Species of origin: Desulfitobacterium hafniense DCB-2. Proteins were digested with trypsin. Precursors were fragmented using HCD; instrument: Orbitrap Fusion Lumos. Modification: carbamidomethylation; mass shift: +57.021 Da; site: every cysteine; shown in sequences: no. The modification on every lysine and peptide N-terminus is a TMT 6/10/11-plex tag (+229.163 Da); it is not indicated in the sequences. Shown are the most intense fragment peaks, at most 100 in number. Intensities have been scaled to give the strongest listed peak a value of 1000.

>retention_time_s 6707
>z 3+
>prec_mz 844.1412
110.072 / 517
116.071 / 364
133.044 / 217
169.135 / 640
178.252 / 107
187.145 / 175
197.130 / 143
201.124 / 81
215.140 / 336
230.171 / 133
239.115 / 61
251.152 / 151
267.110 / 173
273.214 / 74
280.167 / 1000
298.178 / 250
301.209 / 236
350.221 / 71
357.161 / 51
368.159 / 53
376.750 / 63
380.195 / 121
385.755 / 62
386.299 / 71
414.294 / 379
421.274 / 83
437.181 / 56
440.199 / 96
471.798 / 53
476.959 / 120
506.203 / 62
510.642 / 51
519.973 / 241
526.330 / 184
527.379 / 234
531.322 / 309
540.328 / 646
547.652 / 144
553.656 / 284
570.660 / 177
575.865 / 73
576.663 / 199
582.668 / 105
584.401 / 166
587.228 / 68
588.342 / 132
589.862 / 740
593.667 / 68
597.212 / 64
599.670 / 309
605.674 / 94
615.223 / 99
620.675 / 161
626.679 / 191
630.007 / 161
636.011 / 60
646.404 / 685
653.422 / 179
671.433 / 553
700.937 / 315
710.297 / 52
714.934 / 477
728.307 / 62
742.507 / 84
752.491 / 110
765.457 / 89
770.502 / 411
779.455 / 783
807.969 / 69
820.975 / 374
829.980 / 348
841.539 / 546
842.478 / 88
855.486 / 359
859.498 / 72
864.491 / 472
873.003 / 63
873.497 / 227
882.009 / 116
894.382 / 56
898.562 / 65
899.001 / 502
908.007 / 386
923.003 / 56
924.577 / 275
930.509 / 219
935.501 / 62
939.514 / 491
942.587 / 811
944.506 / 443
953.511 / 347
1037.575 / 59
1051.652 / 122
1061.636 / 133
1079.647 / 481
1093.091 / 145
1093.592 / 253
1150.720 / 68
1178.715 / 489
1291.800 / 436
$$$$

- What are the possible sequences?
  AILGSVATHVLHETSCPVTIVP
Match confidence: 0.99

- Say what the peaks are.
  110.07 immonium H | 116.07 y1 | 133.04 immonium C(cam) | 197.13 y2-H2O | 201.12 internal VT | 215.14 y2 | 230.17 tag ion | 239.12 internal TH | 251.15 internal LH | 267.11 internal HE | 273.21 a1 | 280.17 internal PVT-H2O | 298.18 internal PVT | 301.21 b1 | 350.22 internal HVL | 357.16 internal CPV | 368.16 internal HET | 380.20 internal LHE | 386.30 a2 | 414.29 b2 | 527.38 b3 | 531.32 b9-H2O++ | 540.33 b9++ | 584.40 b4 | 589.86 b10++ | 646.40 b11++ | 653.42 b5-H2O | 671.43 b5 | 714.93 b12++ | 742.51 a6 | 752.49 b6-H2O | 770.50 b6 | 779.46 b13++ | 820.98 b14-H2O++ | 829.98 b14++ | 841.54 b7 | 864.49 b15-H2O++ | 873.50 b15++ | 924.58 b8-H2O | 942.59 b8 | 944.51 b16-H2O++ | 953.51 b16++ | 1051.65 a9 | 1061.64 b9-H2O | 1079.65 b9 | 1093.09 b19-H2O++ | 1093.59 b19-H2O++ iso1 | 1150.72 a10 | 1178.72 b10 | 1291.80 b11

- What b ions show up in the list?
  b1, b2, b3, b4, b5, b6, b7, b8, b9, b10, b11, b12, b13, b14, b15 and b16.

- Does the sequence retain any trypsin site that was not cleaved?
  No site was missed.